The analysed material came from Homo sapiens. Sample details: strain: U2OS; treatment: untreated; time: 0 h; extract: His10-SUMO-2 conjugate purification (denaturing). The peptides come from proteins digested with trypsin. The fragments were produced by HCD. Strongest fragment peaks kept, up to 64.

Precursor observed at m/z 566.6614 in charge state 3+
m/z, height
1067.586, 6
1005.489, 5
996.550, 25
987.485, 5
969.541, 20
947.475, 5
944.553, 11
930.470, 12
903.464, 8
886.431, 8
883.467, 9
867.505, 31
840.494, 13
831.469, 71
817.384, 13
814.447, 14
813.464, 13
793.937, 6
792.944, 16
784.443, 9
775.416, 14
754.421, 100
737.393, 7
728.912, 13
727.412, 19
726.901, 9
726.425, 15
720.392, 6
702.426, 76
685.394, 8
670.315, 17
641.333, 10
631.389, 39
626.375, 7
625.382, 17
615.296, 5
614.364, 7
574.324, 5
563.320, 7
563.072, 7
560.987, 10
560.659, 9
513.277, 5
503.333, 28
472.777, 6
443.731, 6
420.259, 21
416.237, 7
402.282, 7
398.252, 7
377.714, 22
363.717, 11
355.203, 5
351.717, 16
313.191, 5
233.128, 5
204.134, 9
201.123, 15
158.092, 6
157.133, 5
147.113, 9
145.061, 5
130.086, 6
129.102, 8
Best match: IQRLNELEAQTRVK
Confidence: 99%
Other candidates: none in contention
PTMs: none | Molecular formula: C72H128N24O23 | Precursor mass error: +2.3 ppm | Explained intensity: 68% | Neutral mass: 1696.962 Da
Annotation:
- y1-H2O, 129.10
- y1-NH3, 130.09
- y1, 147.11
- b5++, 313.19
- y6++, 351.72
- b6++, 377.71
- b3, 398.25
- y3, 402.28
- y7++, 416.24
- y8++, 472.78
- y4, 503.33
- int RLNE, 513.28
- precursor-H2O+++, 560.66
- precursor-NH3+++, 560.99
- y5-NH3, 614.36
- b5, 625.38
- y5, 631.39
- y6-NH3, 685.39
- y6, 702.43
- a6, 726.43
- b12++, 726.90
- y12++, 728.91
- b6-NH3, 737.39
- b6, 754.42
- y13++, 792.94
- y7-H2O, 813.46
- y7-NH3, 814.45
- y7, 831.47
- b7, 867.51
- y8, 944.55
- b8, 996.55
- b9, 1067.59